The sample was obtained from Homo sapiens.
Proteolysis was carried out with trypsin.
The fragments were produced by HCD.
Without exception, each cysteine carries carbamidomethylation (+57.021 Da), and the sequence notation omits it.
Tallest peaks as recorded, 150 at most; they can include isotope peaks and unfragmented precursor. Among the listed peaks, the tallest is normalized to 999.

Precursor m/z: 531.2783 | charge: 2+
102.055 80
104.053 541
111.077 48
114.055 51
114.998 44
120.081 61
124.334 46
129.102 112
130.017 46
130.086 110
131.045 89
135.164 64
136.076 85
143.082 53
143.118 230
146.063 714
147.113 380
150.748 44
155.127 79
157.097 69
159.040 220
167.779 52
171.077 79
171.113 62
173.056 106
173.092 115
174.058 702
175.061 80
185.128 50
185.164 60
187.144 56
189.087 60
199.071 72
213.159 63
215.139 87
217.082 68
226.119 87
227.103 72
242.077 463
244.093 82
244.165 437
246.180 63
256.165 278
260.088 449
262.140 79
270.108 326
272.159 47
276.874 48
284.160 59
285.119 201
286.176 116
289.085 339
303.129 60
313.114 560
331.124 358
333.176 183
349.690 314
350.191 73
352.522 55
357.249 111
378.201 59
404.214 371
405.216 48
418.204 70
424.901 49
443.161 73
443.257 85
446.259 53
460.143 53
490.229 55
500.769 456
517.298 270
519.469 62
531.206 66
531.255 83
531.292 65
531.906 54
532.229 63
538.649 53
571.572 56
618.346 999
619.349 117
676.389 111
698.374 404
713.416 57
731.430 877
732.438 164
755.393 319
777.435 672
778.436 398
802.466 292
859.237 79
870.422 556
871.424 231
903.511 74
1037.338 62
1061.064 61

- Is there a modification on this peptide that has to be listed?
  Yep: carbamylation on the N-terminus.

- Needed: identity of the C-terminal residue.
  K = lysine.

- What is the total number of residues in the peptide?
  10 residues in total.

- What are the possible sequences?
    [Carbamyl]-DTALTIAADK, probability 99%

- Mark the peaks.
  y1-H2O = 129.10; y1-NH3 = 130.09; a1 = 131.05; y1 = 147.11; b1 = 159.04; b2-H2O = 242.08; internal IAA = 256.17; b2 = 260.09; y2 = 262.14; internal TAL = 286.18; a3 = 303.13; b3-H2O = 313.11; b3 = 331.12; y3 = 333.18; y4 = 404.21; y4 M+1 = 405.22; y9-H2O++ = 443.26; y5 = 517.30; y6 = 618.35; y6 M+1 = 619.35; y7-H2O = 713.42; y7 = 731.43; y7 M+1 = 732.44; y8 = 802.47; y9 = 903.51

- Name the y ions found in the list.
  y1, y2, y3, y4, y5, y6, y7, y8 and y9.